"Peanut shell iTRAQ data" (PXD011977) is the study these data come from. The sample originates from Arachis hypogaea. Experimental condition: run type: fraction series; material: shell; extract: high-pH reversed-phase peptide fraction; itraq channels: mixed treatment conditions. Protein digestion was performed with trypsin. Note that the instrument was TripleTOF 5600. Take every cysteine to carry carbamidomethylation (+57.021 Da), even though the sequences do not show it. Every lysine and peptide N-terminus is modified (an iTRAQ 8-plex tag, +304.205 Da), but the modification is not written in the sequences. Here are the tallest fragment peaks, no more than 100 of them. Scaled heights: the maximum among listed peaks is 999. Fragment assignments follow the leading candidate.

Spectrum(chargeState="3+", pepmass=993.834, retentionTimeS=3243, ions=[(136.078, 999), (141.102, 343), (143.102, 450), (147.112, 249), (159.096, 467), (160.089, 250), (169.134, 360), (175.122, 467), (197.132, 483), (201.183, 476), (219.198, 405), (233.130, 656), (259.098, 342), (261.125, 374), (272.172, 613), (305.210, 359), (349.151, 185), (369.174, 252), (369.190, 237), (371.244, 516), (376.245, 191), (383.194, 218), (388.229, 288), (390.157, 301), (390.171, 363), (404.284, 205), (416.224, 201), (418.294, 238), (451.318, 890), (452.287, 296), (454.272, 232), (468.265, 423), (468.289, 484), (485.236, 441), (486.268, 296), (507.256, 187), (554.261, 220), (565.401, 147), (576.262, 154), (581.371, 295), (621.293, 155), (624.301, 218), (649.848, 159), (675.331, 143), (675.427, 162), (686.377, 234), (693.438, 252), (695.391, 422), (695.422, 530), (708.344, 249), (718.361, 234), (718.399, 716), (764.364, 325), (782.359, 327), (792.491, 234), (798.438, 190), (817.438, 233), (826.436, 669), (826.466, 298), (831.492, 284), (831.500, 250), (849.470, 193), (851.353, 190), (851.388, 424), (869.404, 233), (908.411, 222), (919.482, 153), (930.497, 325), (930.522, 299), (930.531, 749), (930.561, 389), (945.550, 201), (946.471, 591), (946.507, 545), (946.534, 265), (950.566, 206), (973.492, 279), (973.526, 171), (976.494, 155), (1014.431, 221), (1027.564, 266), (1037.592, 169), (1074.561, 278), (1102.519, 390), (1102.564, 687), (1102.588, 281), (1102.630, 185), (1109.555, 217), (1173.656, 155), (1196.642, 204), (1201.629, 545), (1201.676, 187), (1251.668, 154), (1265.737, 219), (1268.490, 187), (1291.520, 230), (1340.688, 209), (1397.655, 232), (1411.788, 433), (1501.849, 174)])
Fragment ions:
ion	m/z
y2	272.172
y3	371.244
y4	486.268
y6	686.377
y8	946.507
y9	1109.555
y13	1397.655
b2	581.371
b3	695.391
b4	826.436
b5	973.526
b6	1102.564
b7	1201.629
y4-H2O	468.265
y7-H2O 2+	416.224
a6	1074.561
internal-PYSLDV	675.331
imm Y	136.078
Possible sequences:
  YLNMFEVPVANGSGSYPYSLDVPR, confident
Modified residues: only the fixed ones; Formula: C129[13C]7H203N32[15N]O40S; Matched intensity: 23%; Cleavages seen: 13 of 23